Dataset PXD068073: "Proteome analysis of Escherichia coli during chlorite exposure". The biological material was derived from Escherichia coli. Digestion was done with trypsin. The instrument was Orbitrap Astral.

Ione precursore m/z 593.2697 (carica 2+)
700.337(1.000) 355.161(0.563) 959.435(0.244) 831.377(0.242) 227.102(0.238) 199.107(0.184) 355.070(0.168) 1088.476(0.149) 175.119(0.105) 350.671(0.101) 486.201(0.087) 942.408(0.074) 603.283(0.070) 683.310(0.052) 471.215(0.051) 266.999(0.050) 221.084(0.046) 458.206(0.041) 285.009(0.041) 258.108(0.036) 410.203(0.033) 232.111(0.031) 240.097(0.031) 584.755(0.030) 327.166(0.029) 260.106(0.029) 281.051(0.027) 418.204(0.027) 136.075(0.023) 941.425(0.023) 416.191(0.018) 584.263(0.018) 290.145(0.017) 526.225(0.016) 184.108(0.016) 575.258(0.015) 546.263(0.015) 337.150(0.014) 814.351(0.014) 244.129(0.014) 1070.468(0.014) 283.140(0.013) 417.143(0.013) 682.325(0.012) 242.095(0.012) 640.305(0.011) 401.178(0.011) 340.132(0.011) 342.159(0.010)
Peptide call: PEQMPGQQDR
Match confidence: 0.99
Monoisotopic mass: 1184.5244 Da
Matched intensity: 88%
From protein: Protein-methionine-sulfoxide reductase catalytic subunit MsrP (msrP, Q8XB74)
Taxon: Escherichia coli
Precursor neutral mass: 1184.525 Da
Residues whose order the peaks leave open: none
Annotation: 175.119 is y1, 199.107 is a2, 227.102 is b2, 232.111 is internal QM-CO, 240.097 is internal EQ-H2O, 258.108 is internal EQ, 260.106 is internal QM, 283.140 is internal PGQ, 290.145 is y2, 327.166 is a3, 337.150 is b3-H2O, 342.159 is y6-NH3(2+), 350.671 is y6(2+), 355.161 is b3, 401.178 is y3-NH3, 416.191 is y7(2+), 418.204 is y3, 458.206 is a4, 471.215 is y8-H2O(2+), 486.201 is b4, 526.225 is internal PGQQD, 546.263 is y4, 584.263 is precursor-H2O(2+), 584.755 is precursor-NH3(2+), 603.283 is y5, 682.325 is y6-H2O, 683.310 is y6-NH3, 700.337 is y6, 814.351 is y7-NH3, 831.377 is y7, 941.425 is y8-H2O, 942.408 is y8-NH3, 959.435 is y8, 1070.468 is y9-H2O, 1088.476 is y9